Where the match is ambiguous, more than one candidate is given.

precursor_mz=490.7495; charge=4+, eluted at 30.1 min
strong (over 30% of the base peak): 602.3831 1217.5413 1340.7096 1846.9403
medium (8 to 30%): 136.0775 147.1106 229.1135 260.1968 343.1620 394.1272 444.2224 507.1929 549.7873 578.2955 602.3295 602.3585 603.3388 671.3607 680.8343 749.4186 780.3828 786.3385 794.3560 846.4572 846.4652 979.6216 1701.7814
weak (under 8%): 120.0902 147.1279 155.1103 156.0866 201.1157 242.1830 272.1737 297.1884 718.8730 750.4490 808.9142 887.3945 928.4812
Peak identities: 147.1106 y(1) +K | 260.1968 y(2) +L | 602.3585 y(5) +NDL | 749.4186 y(6) +F | 846.4652 y(7) +P | 602.3295 y(10) 2+ +KDN | 1340.7096 y(11) +H | 808.9142 y(13) 2+ +YL | 794.3560 b(13) 2+ | 718.8730 y(12)-NH3 2+ | 343.1620 internal NDL | 394.1272 internal DDY | 136.0775 Y immonium
Hits:
1. LDDYLHKDNPFNDLLK [0.99]
PTMs: none
Formula: C89H134N22O28
Error: -2.5 ppm
Explained intensity: 32%
Bond coverage: 9 of 15
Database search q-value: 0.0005
Order not fixed by the main ion series: L1-D3, Y4-L5, K7-N9, N12-D13

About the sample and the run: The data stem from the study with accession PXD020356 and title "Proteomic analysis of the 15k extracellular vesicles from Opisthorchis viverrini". organism=Opisthorchis viverrini. Experimental condition: material: extracellular vesicles pelleting at 15,000 g (microvesicles); extract: EV cargo (luminal) proteins. The proteins underwent trypsin digestion. Instrument of acquisition: TripleTOF 6600.